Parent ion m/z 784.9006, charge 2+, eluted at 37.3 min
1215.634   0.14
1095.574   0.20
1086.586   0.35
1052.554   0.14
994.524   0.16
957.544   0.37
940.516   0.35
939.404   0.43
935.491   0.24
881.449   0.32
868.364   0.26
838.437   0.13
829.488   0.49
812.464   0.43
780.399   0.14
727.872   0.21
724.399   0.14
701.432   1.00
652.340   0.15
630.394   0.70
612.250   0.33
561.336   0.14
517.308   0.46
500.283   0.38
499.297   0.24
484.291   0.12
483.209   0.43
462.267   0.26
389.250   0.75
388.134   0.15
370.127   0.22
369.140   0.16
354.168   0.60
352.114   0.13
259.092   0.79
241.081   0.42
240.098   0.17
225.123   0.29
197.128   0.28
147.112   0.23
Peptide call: (pyro)-QLEEEQQALQK(gg)K
How sure: 98%
PTMs: cyclisation to pyroglutamate on the N-terminus and a diglycine remnant of ubiquitin on K11 | Calculated monoisotopic mass: 1567.7842 Da | Mass error: +1.6 ppm | Backbone bonds with an ion: 10 of 11 | From protein: Tropomyosin beta chain (Tpm2, P58774) | Residues: 38-49 | Species: Mus musculus | Residues the ladder does not order: Q1-L2
What each peak is:
y1 147.112
y2 389.250
y3 517.308
y4 630.394
y5 701.432
y6 829.488
y7 957.544
y8 1086.586
y9 1215.634
b2 225.123
b3 354.168
b4 483.209
b5 612.250
b7 868.364
b8 939.404
y3-H2O 499.297
y3-NH3 500.283
y6-NH3 812.464
y7-NH3 940.516
a2 197.128
EE-H2O internal 241.081
EE internal 259.092
EEE-H2O internal 370.127
EEE internal 388.134

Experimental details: The sample comes from Mus musculus. The study asks whether the muscle-specific E3 ubiquitin ligase MuRF1 is required for muscle wasting caused by pancreatic cancer. Wild-type and MuRF1 knockout mice received orthotopic KPC pancreatic tumor cells or saline (sham), and tibialis anterior muscles were collected over tumor progression. This dataset covers the ubiquitinome, measured on pooled muscle samples per group. Experimental condition: material: tibialis anterior muscle (pooled); extract: diGly (K-ε-GG) ubiquitin remnant peptide enrichment. Enzyme used for proteolysis: trypsin. How were the spectra acquired? On Orbitrap Fusion Lumos, using HCD.